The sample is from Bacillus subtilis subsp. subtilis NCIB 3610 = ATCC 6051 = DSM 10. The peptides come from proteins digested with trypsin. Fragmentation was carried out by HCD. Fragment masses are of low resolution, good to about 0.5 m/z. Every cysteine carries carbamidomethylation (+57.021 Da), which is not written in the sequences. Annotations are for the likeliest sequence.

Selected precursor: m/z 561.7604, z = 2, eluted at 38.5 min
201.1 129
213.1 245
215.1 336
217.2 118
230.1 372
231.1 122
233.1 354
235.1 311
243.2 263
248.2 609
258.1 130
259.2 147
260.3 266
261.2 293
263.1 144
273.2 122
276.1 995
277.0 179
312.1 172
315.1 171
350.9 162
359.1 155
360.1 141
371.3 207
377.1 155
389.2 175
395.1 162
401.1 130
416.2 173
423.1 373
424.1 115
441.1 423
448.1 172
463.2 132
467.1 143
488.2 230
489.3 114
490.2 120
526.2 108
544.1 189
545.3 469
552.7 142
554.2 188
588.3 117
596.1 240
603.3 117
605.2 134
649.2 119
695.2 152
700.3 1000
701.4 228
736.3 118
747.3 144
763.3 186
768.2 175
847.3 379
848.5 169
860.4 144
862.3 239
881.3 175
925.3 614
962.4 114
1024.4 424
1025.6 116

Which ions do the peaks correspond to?
y2 +IK 260.3
y3 +E 389.2
y4 +V 488.2
y5 +D 603.3
y6 +P 700.3
y6++ 350.9
y7 +F 847.3
y8 +D 962.4
b2 +CD 276.1
b3 +F 423.1
y2-NH3 243.2
b2-H2O 258.1
a2 248.2
a3 395.1
precursor-H2O++ 552.7
b3 13C 424.1
y6 13C 701.4
y7 13C 848.5

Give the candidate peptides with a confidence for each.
{"CDFPDVEIK": "almost certain"}

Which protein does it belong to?
SPbeta prophage-derived glycosyltransferase SunS (sunS, O31986), residues 100 to 108.

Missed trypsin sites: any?
Count: 0.

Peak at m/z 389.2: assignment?
That's y3 at m/z 389.2, in other words the last 3 residues (EIK), charge 1+.

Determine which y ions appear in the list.
y2, y3, y4, y5, y6, y7 and y8.